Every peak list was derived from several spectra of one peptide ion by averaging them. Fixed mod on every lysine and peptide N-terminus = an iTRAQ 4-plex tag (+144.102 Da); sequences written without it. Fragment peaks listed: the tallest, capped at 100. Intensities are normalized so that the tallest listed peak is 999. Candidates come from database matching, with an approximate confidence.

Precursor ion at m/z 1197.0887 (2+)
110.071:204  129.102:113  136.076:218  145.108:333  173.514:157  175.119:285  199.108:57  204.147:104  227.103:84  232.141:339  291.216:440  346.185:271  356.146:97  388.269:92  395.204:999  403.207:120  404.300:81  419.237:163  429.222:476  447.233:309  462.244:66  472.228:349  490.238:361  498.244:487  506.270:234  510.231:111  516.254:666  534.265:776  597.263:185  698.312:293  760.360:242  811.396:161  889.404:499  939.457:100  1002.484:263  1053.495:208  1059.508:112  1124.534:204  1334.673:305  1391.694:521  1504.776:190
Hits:
1. SNTSPEELGPLANQLTSDYGR | 0.99
Modified residues: only the fixed ones
Formula: C98[13C]3H161N28[15N]O38
Share of listed intensity explained: 78%
Backbone bonds with an ion: 17 of 20
Peak annotations: y(3) (395.204), b(4) (534.265), b(4)-H2O (516.254), y(13) (1391.694), b(7) (889.404), b(3)-H2O (429.222), b(1) (232.141), tag ion (145.108), b(3) (447.233), y(12) (1334.673), y(6) (698.312), y(1) (175.119), b(2) (346.185), b(8) (1002.484), b(6) (760.360), a(4) (506.270), Y immonium (136.076), y(9) (1053.495), y(10) (1124.534), y(14) (1504.776), y(5) (597.263), a(3) (419.237), y(7) (811.396), b(9) (1059.508), y(4) (510.231), a(1) (204.147), y(8) (939.457), int PEE (356.146), int PE (227.103), int PE-CO (199.108)

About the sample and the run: Taxon: Plasmodium falciparum. Fragmentation: HCD.